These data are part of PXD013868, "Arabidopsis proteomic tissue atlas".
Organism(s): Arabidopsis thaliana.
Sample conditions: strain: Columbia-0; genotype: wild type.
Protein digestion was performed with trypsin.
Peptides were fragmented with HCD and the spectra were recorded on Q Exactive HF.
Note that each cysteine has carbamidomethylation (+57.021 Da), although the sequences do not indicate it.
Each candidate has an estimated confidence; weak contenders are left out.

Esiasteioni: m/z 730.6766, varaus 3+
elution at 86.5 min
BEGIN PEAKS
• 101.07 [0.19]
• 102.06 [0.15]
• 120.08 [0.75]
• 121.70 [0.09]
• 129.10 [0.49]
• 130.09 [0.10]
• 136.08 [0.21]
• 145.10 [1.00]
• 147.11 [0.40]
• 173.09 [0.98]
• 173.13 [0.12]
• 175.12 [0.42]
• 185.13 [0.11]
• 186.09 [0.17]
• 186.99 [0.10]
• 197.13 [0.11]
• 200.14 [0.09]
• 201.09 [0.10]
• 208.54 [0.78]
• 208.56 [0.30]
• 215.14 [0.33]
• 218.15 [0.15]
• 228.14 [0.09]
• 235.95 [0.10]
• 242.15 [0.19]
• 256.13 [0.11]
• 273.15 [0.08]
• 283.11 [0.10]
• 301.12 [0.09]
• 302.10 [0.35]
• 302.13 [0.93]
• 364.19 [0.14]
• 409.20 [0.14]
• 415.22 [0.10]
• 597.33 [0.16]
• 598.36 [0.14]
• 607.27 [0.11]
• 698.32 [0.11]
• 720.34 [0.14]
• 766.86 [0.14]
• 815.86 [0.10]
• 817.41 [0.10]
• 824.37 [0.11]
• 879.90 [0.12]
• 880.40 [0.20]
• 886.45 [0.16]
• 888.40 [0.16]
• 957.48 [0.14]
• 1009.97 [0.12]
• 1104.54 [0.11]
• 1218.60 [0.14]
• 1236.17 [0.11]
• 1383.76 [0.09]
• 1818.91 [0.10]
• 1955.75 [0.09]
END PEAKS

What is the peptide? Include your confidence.
TAELQDNAENFASMAHELAK (99%)

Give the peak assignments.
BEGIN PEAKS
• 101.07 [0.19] Imm-Q
• 102.06 [0.15] Imm-E
• 120.08 [0.75] Imm-F
• 121.70 [0.09] ?
• 129.10 [0.49] y1-H2O
• 130.09 [0.10] y1-NH3
• 136.08 [0.21] ?
• 145.10 [1.00] a2
• 147.11 [0.40] y1
• 173.09 [0.98] b2
• 173.13 [0.12] ?
• 175.12 [0.42] ?
• 185.13 [0.11] internal LA
• 186.09 [0.17] internal NA
• 186.99 [0.10] ?
• 197.13 [0.11] ?
• 200.14 [0.09] y2-H2O
• 201.09 [0.10] internal AE
• 208.54 [0.78] ?
• 208.56 [0.30] ?
• 215.14 [0.33] ?
• 218.15 [0.15] y2
• 228.14 [0.09] ?
• 235.95 [0.10] ?
• 242.15 [0.19] internal LQ
• 256.13 [0.11] ?
• 273.15 [0.08] ?
• 283.11 [0.10] ?
• 301.12 [0.09] internal DNA
• 302.10 [0.35] ?
• 302.13 [0.93] b3
• 364.19 [0.14] ?
• 409.20 [0.14] ?
• 415.22 [0.10] b4
• 597.33 [0.16] y5
• 598.36 [0.14] ?
• 607.27 [0.11] ?
• 698.32 [0.11] ?
• 720.34 [0.14] ?
• 766.86 [0.14] y14++
• 815.86 [0.10] y15-NH3++
• 817.41 [0.10] ?
• 824.37 [0.11] y15++
• 879.90 [0.12] ?
• 880.40 [0.20] ?
• 886.45 [0.16] y8
• 888.40 [0.16] y16++
• 957.48 [0.14] y9
• 1009.97 [0.12] ?
• 1104.54 [0.11] y10
• 1218.60 [0.14] y11
• 1236.17 [0.11] ?
• 1383.76 [0.09] ?
• 1818.91 [0.10] ?
• 1955.75 [0.09] ?
END PEAKS

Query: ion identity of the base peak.
The identity of the m/z 145.10 peak is a2: the first 2 residues (TA), charge 1+, minus CO.

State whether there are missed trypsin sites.
No missed cleavages.